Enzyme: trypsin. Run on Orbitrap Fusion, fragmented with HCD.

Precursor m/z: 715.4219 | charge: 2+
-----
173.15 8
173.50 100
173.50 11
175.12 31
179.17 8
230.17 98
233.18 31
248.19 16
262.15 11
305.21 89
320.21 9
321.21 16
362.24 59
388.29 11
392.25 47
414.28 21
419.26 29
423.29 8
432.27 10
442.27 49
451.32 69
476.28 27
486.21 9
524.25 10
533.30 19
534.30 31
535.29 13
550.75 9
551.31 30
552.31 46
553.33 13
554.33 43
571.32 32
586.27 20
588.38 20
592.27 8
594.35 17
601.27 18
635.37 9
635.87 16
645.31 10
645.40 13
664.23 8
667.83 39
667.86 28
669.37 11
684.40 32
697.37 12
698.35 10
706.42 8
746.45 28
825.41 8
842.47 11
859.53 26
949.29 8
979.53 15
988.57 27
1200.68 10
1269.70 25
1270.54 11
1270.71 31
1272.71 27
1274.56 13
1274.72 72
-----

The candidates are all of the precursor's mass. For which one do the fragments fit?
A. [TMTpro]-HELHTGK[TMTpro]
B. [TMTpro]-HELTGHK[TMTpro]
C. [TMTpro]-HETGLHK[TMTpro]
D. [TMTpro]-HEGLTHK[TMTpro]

Candidate B. Matched ions (b and y): 8 for A, 11 for B, 8 for C and 8 for D.

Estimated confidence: 0.99
Ions assigned: 305.21: whole tag, 451.32: y1, 442.27: b1, 684.40: b3, 571.32: b2, 746.45: y4, 988.57: y6, 859.53: y5, 414.28: a1, 588.38: y2, 979.53: b6, 645.40: y3, 842.47: b5, 706.42: prec-H2O++